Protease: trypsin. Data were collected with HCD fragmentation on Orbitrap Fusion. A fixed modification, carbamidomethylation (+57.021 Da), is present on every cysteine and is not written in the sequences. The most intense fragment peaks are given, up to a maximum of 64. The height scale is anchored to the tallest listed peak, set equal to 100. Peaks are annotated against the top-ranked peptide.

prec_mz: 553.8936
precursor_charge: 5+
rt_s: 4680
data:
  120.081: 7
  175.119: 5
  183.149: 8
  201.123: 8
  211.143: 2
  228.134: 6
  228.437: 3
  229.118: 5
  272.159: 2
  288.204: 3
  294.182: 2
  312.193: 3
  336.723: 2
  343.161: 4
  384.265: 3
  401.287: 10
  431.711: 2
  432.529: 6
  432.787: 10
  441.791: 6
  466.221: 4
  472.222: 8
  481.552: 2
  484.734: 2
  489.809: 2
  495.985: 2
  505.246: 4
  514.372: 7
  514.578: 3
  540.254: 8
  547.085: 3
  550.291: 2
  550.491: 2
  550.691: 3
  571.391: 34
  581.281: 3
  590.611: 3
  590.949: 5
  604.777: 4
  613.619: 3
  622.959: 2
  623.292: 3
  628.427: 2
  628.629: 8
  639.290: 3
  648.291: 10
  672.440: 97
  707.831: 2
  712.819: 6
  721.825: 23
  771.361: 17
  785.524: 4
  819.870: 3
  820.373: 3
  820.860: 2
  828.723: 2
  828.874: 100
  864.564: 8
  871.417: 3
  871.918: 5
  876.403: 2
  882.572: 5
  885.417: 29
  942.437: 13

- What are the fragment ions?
  175.119 = y1; 288.204 = y2; 401.287 = y3; 514.372 = y4; 571.391 = y5; 672.440 = y6; 336.723 = y6++; 785.524 = y7; 882.572 = y8; 441.791 = y8++; 942.437 = b8; 540.254 = b9++; 604.777 = b10++; 648.291 = b11++; 432.529 = b11+++; 721.825 = b12++; 481.552 = b12+++; 771.361 = b13++; 514.578 = b13+++; 828.874 = b14++; 885.417 = b15++; 590.611 = b15+++; 628.629 = b16+++; 384.265 = y3-NH3; 864.564 = y8-H2O; 432.787 = y8-H2O++; 489.809 = y9-H2O++; 639.290 = b11-H2O++; 712.819 = b12-H2O++; 819.870 = b14-H2O++; 876.403 = b15-H2O++; 550.291 = parent-H2O^5; 550.491 = parent-NH3^5; 183.149 = PL-CO internal; 201.123 = DI-CO internal; 211.143 = PL internal; 228.134 = IN internal; 229.118 = DI internal; 272.159 = LTG internal; 294.182 = PLT-H2O internal; 312.193 = PLT internal; 343.161 = DIN internal; 120.081 = imm(F); 550.691 = parent-NH3^5 M+1; 590.949 = b15+++ M+1; 820.373 = b14-H2O++ M+1

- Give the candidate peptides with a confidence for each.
  GMRPNKEEHESFVDINPLTGIILR
How sure: 99%